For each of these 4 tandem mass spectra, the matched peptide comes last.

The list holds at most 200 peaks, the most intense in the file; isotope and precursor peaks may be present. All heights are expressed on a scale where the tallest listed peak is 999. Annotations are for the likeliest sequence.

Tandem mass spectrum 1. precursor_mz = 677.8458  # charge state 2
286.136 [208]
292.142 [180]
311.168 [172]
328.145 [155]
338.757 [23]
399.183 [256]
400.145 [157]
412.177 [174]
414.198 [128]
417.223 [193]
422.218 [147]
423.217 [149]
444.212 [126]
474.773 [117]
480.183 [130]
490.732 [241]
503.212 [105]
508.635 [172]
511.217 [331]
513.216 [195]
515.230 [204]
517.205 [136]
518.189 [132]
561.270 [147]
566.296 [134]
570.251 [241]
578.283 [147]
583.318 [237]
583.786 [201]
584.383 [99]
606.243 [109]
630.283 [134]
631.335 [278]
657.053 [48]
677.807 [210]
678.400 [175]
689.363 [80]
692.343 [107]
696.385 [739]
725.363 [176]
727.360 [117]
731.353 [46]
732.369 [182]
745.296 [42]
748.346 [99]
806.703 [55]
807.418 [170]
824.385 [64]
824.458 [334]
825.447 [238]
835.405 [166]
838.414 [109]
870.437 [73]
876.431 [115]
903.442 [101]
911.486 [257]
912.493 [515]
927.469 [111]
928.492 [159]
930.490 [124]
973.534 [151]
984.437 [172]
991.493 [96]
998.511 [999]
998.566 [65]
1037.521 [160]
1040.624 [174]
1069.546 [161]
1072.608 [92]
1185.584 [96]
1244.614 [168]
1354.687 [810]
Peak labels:
y9: 998.511
prec: 1354.687
y6: 696.385
y7: 824.458
y8: 911.486
y5: 583.318
b3: 286.136
y11-H2O++: 583.786
y7-NH3: 807.418
y10: 1069.546
b5: 444.212
Peptide call: LGDASSQLSSYVK
P(correct): 99%
Theoretical neutral mass: 1353.6776 Da | Intensity explained: 32% | Bonds covered: 6 of 12 | Taxon: Mus musculus

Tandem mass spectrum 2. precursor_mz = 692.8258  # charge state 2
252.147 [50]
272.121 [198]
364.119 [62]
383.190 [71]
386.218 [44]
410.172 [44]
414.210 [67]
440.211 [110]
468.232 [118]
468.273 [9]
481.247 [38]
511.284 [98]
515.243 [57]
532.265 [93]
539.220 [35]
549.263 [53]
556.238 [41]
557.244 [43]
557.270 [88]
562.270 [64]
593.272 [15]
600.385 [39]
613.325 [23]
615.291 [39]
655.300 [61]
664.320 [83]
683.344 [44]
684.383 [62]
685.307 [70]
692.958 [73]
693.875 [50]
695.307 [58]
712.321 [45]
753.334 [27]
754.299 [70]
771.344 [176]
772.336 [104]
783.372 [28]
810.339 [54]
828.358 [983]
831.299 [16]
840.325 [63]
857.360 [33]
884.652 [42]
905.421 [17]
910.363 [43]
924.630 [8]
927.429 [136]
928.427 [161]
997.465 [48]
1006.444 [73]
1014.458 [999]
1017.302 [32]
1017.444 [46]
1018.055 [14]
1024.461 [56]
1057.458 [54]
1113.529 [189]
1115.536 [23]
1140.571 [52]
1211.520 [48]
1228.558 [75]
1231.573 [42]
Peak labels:
y9: 1014.458
y7: 828.358
b3: 272.121
y10: 1113.529
y6: 771.344
y8: 927.429
b5-H2O: 440.211
y10++: 557.270
y12++: 664.320
y11: 1228.558
y6-NH3: 754.299
y12-H2O++: 655.300
y7-H2O: 810.339
y11-NH3: 1211.520
b8-H2O: 683.344
y4: 556.238
y4-NH3: 539.220
y6-H2O: 753.334
Peptide call: GVDVSVGSQHEDR
P(correct): 99%
Theoretical neutral mass: 1383.6379 Da | Intensity explained: 59% | Bonds covered: 8 of 12 | Taxon: Mus musculus

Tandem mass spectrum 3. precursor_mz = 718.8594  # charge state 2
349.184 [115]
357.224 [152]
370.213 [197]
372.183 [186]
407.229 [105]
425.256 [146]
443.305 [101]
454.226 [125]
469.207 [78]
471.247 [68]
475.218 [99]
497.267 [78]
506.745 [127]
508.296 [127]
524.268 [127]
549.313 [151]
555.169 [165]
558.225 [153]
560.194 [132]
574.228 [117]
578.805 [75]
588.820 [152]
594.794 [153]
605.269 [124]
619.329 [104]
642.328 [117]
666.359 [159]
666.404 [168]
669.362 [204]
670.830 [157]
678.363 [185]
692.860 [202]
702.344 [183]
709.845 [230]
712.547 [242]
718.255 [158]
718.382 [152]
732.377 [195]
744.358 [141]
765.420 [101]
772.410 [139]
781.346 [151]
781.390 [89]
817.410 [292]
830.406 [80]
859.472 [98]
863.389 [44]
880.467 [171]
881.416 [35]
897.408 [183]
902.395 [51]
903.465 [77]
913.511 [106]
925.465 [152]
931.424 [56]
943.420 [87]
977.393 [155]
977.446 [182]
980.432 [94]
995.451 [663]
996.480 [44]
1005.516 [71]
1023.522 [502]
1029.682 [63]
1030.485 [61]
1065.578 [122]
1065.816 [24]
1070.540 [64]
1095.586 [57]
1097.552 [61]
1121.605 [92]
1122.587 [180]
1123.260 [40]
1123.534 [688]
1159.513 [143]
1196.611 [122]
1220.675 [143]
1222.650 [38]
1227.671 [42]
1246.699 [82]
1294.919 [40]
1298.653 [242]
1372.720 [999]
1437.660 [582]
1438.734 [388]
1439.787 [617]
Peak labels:
y9: 1123.534
y8: 995.451
y7-CH4SO: 817.410
prec-H2O++: 709.845
y8-H2O: 977.446
b10-H2O: 1159.513
b9-H2O++: 506.745
y3: 407.229
b9: 1030.485
b8: 931.424
y7-H2O: 863.389
y7: 881.416
Peptide call: EALKNEMDVM[+15.9949]IK
P(correct): 90%
Theoretical neutral mass: 1435.7051 Da | Intensity explained: 19% | Bonds covered: 5 of 11 | Taxon: Mus musculus

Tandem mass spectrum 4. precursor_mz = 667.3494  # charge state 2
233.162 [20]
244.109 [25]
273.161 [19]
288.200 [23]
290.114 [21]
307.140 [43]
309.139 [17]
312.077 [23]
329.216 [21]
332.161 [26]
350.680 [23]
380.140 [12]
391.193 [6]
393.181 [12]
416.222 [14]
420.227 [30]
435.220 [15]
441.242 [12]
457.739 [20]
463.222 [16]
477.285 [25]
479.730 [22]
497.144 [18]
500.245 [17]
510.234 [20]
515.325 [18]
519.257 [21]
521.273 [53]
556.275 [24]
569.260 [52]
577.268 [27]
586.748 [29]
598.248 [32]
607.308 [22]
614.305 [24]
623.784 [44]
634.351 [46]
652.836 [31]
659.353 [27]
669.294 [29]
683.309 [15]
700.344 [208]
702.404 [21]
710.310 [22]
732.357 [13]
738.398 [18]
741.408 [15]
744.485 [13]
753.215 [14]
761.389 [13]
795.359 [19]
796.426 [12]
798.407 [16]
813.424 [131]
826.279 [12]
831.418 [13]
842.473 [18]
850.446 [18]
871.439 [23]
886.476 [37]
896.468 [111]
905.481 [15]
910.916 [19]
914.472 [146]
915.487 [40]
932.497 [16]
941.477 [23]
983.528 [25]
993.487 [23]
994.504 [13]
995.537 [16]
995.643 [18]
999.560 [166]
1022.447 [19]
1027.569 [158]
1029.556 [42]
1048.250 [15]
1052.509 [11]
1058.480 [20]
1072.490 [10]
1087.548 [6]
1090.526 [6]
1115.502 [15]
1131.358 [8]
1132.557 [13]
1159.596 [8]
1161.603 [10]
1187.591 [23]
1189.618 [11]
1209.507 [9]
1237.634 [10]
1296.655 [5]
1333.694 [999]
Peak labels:
prec: 1333.694
b6: 700.344
a9: 999.560
b9: 1027.569
b8: 914.472
b7: 813.424
y7: 896.468
y4: 521.273
y5: 634.351
y2: 307.140
a8: 886.476
y3: 420.227
y8: 993.487
b10: 1187.591
b6++: 350.680
y2-NH3: 290.114
b8++: 457.739
b6-NH3: 683.309
y6-NH3: 732.357
a10: 1159.596
Peptide call: SPRPFDLTLC[+57.0215]K
P(correct): 99%
Theoretical neutral mass: 1332.6860 Da | Intensity explained: 62% | Bonds covered: 7 of 10 | Taxon: Mus musculus

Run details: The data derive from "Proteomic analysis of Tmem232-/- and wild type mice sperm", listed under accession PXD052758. The biological source of the sample is Mus musculus. Sperm lysed in 8 M urea with protease inhibitors, sonicated, BCA-quantified, trypsin-digested, TMT-labelled; UPLC coupled to timsTOF Pro; MaxQuant search against UniProt mouse. The digestion used trypsin. Spectrometer: timsTOF Pro. Note that fragments of known charge are reported as if singly charged.